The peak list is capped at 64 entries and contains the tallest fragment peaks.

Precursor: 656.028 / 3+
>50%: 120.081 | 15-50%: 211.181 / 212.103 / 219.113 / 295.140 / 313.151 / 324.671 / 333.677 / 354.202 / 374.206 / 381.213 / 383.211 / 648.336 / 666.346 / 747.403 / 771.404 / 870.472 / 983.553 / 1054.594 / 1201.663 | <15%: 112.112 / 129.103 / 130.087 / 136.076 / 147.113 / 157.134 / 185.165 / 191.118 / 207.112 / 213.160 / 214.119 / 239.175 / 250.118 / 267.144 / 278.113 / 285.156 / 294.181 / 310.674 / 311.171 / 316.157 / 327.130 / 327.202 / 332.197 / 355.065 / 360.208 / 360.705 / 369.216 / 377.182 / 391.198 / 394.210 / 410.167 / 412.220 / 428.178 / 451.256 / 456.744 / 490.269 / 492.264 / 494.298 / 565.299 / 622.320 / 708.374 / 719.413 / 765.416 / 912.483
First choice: [Delta:H(2)C(2)]-VLDPNTVFALVNYISFK
Confidence: 0.85
Theoretical neutral mass: 1965.0612 Da
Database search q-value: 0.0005
Neutral mass: 1965.062 Da
Residues the ladder does not order: V1-L2, N12-Y13
Fragment matches:
120.081 Imm-F
129.103 y1-H2O
130.087 y1-NH3
136.076 Imm-Y
147.113 y1
185.165 int LV-CO
191.118 int FA-CO
211.181 a2
212.103 int PN
213.160 int LV
214.119 int VN
219.113 int FA
239.175 b2
250.118 int NY-CO
278.113 int NY
294.181 y2
295.140 int PNT-H2O
313.151 int PNT
327.130 int DPN
327.202 int LVN
332.197 int FAL
354.202 b3
377.182 int VNY
381.213 y3
391.198 int NYI
412.220 int PNTV
428.178 int DPNT
451.256 b4
490.269 int LVNY
494.298 y4
565.299 b5
648.336 b6-H2O
666.346 b6
747.403 b7-H2O
765.416 b7
771.404 y6
870.472 y7
912.483 b8
983.553 y8
1054.594 y9
1201.663 y10

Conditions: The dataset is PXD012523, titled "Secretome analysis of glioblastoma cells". Taxon: Homo sapiens. Experimental condition: strain: LN308 glioblastoma cell line; material: conditioned medium (secretome); medium: serum-free DMEM; extract: ethanol-precipitated proteins, tryptic digest. Digestion protease: trypsin. Recorded with HCD fragmentation (instrument: Q Exactive).